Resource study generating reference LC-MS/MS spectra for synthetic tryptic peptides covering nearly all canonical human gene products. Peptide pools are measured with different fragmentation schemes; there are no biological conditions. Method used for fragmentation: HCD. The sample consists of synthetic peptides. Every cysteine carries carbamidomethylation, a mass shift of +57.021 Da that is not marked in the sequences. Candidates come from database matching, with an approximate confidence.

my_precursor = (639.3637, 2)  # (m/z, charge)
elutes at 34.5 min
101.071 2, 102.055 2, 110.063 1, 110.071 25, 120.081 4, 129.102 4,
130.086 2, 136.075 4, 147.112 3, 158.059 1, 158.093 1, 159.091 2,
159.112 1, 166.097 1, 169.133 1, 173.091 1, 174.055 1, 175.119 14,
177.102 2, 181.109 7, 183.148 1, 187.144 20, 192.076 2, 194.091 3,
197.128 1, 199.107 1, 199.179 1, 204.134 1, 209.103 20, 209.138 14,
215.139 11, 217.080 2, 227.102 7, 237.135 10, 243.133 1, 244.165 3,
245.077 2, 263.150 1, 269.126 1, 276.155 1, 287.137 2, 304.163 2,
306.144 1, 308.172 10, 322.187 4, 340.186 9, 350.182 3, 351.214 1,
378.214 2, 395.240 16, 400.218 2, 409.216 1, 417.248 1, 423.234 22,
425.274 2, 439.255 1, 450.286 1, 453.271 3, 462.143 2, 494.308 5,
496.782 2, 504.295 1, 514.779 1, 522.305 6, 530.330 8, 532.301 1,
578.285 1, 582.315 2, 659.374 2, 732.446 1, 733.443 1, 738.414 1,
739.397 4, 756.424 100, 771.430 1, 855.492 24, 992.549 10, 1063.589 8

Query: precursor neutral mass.
Taking the proton mass 1.00728 off the m/z and then multiplying by 2 gives 1276.713 Da.

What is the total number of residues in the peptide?
11 amino acid residues.

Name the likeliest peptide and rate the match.
  TLAHVPEIIER	0.99

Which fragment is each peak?
* 102.055 = Imm-E
* 110.071 = Imm-H
* 158.093 = y1-NH3
* 175.119 = y1
* 181.109 = int AH-CO
* 187.144 = a2
* 197.128 = b2-H2O
* 199.107 = int PE-CO
* 209.103 = int AH
* 209.138 = int HV-CO
* 215.139 = b2
* 227.102 = int PE
* 237.135 = int HV
* 243.133 = int EI
* 287.137 = y2-NH3
* 304.163 = y2
* 308.172 = int AHV
* 322.187 = int LAH
* 340.186 = int PEI
* 395.240 = a4
* 400.218 = y3-NH3
* 417.248 = y3
* 423.234 = b4
* 439.255 = int VPEI
* 453.271 = int PEII
* 494.308 = a5
* 496.782 = y8^2
* 504.295 = b5-H2O
* 522.305 = b5
* 530.330 = y4
* 532.301 = y9^2
* 582.315 = int PEIIE
* 659.374 = y5
* 738.414 = y6-H2O
* 739.397 = y6-NH3
* 756.424 = y6
* 855.492 = y7
* 992.549 = y8
* 1063.589 = y9

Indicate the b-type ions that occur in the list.
b2, b4 and b5.

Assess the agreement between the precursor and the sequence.
The theoretical value, m/z 639.3642, yields a relative error of -0.9 ppm.

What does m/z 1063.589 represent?
The annotation at m/z 1063.589 is y9, which stands for the last 9 residues (AHVPEIIER), charge 1+.